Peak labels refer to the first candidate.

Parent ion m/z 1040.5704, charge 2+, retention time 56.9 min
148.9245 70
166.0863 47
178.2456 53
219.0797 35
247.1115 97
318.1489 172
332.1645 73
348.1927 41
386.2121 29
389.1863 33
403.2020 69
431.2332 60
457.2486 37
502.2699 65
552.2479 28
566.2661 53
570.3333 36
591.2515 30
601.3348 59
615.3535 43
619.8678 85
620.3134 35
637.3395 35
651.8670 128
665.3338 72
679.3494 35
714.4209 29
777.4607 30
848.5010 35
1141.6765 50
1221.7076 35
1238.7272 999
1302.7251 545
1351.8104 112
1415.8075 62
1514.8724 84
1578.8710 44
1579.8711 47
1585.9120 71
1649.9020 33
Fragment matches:
777.4607,y7
848.5010,y8
1302.7251,y12
651.8670,y12^2+
1415.8075,y13
1578.8710,y14
1649.9020,y15
247.1115,b2
318.1489,b3
431.2332,b4
502.2699,b5
665.3338,b6
1141.6765,y11-CH4SO
1238.7272,y12-CH4SO
619.8678,y12-CH4SO^2+
1351.8104,y13-CH4SO
1514.8724,y14-CH4SO
1585.9120,y15-CH4SO
601.3348,b6-CH4SO
714.4209,b7-CH4SO
637.3395,a6
332.1645,internal M[+15.9949]AL
348.1927,internal LAY
389.1863,internal M[+15.9949]IAG
403.2020,internal M[+15.9949]ALA
1579.8711,y14 13C
Putative peptide: VM[+15.9949]ALAYLPPM[+15.9949]IAGVVLAYR (prob. 90%)
Chemical formula: C97H158N22O24S2
Theoretical neutral mass: 2079.1261 Da
Precursor mass error: +0.1 ppm
Explained intensity: 85%
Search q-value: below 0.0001
Observed mass: 2079.126 Da
Residues the ladder does not order: V1-M2, P8-I11, G13-R19

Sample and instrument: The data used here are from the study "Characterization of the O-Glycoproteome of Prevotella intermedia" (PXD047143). The sample originates from Prevotella intermedia ATCC 25611 = DSM 20706. The sample: strain: ATCC 25611. Digestion: trypsin. Data were collected on Orbitrap Fusion Lumos.